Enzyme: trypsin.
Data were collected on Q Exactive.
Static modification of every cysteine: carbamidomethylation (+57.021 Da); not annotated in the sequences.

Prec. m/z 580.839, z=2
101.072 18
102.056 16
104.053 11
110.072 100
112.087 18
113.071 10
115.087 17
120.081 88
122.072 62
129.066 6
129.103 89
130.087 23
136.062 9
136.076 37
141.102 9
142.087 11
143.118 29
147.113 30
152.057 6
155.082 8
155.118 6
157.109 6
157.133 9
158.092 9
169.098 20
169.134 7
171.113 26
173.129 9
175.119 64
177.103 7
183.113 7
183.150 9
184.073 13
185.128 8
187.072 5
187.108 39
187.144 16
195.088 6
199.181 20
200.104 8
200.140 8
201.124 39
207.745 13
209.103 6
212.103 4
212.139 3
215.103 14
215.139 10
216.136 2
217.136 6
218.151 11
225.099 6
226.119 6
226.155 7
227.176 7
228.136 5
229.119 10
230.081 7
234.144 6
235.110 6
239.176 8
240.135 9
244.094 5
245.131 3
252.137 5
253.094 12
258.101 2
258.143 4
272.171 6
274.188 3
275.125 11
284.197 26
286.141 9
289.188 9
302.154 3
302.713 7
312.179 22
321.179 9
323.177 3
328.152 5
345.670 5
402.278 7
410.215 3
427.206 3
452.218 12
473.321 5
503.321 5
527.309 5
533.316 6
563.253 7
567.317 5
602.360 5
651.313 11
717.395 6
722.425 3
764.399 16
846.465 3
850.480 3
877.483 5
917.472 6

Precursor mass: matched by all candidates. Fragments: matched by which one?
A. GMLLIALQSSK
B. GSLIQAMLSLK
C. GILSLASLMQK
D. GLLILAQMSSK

Answer: D (GLLILAQMSSK).

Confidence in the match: very high
Ion assignments: 101.072 -> immonium Q | 104.053 -> immonium M | 129.103 -> y1-H2O | 130.087 -> y1-NH3 | 143.118 -> a2 | 147.113 -> y1 | 171.113 -> b2 | 216.136 -> y2-H2O | 234.144 -> y2 | 284.197 -> b3 | 321.179 -> y3 | 452.218 -> y4 | 563.253 -> y5-NH3 | 651.313 -> y6 | 764.399 -> y7 | 877.483 -> y8